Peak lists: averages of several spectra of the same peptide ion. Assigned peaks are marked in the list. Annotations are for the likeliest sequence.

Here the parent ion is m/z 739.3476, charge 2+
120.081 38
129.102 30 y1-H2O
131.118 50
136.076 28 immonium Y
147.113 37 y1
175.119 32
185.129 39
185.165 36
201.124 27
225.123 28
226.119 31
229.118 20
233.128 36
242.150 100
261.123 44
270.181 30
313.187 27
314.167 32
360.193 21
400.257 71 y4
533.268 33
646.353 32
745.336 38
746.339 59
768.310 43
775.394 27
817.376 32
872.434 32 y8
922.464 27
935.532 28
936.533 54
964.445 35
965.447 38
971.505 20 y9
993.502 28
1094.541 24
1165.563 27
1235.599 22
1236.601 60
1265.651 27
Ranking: {"MDPYVVEEDPGVK": "90%"}
Modified residues: none | Calculated monoisotopic mass: 1476.6806 Da | Bonds covered: 4 of 12 | Protein: Transaldolase A (talA, P0A867) | Position in protein: 191-203 | Residues whose order the peaks leave open: M1-Y4, V6-D9, P10-V12

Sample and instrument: Sample from Escherichia coli. Precursor fragmentation: HCD.